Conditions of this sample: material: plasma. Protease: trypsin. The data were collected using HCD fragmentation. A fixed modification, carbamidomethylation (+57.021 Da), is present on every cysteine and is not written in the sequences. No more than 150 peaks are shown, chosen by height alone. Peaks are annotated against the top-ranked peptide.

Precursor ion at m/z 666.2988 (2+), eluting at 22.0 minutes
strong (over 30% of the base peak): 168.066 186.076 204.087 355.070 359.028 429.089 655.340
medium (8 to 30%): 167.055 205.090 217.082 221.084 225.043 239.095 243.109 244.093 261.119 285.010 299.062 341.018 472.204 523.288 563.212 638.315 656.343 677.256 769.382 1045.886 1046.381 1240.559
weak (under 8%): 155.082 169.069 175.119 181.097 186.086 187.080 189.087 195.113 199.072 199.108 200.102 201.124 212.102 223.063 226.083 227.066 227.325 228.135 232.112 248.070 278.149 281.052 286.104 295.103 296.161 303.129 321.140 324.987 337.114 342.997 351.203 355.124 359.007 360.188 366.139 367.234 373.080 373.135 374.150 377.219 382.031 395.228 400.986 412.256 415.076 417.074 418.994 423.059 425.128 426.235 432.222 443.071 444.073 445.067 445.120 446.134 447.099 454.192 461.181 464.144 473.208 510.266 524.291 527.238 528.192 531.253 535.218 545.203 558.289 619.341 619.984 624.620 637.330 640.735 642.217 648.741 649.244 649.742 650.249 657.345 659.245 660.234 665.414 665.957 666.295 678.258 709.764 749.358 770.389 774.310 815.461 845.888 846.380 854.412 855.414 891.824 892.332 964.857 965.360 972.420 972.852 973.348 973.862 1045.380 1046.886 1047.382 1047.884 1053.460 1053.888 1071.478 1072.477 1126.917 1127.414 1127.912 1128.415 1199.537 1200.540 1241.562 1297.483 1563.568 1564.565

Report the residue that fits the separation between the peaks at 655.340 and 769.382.
Between the peaks lies a gap of 114.042, matching asparagine (N), for which the residue mass is 114.043.

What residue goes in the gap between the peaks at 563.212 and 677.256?
The step is 114.044; asparagine (N) has residue mass 114.043 and matches it.

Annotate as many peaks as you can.
189.087 a2
199.072 b2-H2O
217.082 b2
243.109 y2-H2O
244.093 y2-NH3
261.119 y2
278.149 internal PPT-H2O
286.104 b3-H2O
296.161 internal PPT
360.188 y3
374.150 internal CVN
395.228 internal PPTV
426.235 internal PTVQ
446.134 b4-H2O
461.181 internal SCVN
464.144 b4
523.288 internal PPTVQ
524.291 internal PPTVQ iso1
535.218 a5
545.203 b5-H2O
558.289 y5
563.212 b5
637.330 y6-H2O
638.315 y6-NH3
655.340 y6
656.343 y6 iso1
657.345 y6 iso2
659.245 b6-H2O
660.234 b6-NH3
666.295 p++
677.256 b6
678.258 b6 iso1
769.382 y7
770.389 y7 iso1
774.310 b7
1053.460 b10-H2O
1071.478 b10
1072.477 b10 iso1
1199.537 b11
1200.540 b11 iso1

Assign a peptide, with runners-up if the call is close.
DTSCVNPPTVQN [0.99]

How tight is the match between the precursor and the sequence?
theoretical_mz=666.2984; error=+0.5 ppm.